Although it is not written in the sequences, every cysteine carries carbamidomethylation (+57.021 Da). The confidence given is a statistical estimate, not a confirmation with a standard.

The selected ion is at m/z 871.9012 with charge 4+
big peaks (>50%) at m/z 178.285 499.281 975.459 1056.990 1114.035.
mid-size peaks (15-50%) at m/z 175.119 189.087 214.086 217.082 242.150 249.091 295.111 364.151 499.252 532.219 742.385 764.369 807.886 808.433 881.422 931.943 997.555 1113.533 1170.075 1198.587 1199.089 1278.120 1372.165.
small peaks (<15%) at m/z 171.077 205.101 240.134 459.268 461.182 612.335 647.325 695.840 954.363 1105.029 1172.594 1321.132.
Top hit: SEFMTM[Oxidation]TSGTGLLYSTFSHYDDVRPGEVGQR (70%); SEFM[Oxidation]TMTSGTGLLYSTFSHYDDVRPGEVGQR (25%)
Source protein: Large ribosomal subunit assembly factor BipA (bipA, P0A3B3)
Protein positions: 453-483
Measured neutral mass: 3483.576 Da
Identified fragments (best match): 975.459 is y17++, 1056.990 is y18++, 499.281 is y9++, 1114.035 is y19++ isotope, 1113.533 is y19++, 217.082 is b2, 997.555 is y9, 1199.089 is y21++ isotope, 881.422 is y15++, 364.151 is b3, 931.943 is y16++, 807.886 is y14++, 742.385 is y7, 1198.587 is y21++, 189.087 is a2, 764.369 is y13++, 175.119 is y1, 1170.075 is y20++, 249.091 is int. TM[Oxidation], 1321.132 is y24++, 1105.029 is y19-NH3++, 695.840 is y12++, 459.268 is y4

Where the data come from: The analysed material came from Escherichia coli. Proteolysis was carried out with trypsin. The data come from Orbitrap Fusion Lumos.